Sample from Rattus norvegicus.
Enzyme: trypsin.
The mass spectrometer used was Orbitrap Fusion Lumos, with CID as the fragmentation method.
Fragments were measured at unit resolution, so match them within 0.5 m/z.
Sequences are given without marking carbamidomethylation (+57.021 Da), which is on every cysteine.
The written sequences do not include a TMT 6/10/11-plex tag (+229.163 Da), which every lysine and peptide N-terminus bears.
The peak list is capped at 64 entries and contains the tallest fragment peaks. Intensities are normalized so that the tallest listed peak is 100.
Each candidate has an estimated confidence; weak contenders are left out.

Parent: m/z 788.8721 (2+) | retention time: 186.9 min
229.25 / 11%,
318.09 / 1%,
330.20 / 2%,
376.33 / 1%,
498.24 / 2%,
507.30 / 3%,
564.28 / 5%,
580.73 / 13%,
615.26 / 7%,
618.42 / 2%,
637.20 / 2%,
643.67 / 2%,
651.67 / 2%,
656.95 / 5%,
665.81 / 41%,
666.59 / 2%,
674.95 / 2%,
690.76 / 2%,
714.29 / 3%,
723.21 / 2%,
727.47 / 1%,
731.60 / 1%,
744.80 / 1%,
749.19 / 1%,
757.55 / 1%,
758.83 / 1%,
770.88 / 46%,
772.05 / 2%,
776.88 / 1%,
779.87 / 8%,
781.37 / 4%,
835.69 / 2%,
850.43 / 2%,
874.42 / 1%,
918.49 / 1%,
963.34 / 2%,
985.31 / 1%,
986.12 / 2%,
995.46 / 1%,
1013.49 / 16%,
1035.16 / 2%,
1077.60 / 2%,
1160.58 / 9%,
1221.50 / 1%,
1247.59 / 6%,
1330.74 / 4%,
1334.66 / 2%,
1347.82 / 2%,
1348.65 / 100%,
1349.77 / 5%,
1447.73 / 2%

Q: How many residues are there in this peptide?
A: Peptide length = 11 residues.

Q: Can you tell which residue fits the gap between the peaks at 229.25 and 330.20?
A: Spacing 100.95 -> threonine (T), residue mass 101.05.

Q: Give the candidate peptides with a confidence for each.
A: ETECTYFSTPL, probability 0.99

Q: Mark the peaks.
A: 229.25 [y_2], 330.20 [y_3], 564.28 [y_5], 779.87 [p-H2O^2], 850.43 [b_5], 1013.49 [b_6], 1160.58 [b_7], 1247.59 [b_8], 1330.74 [b_9-H2O], 1348.65 [b_9], 1349.77 [b_9+i]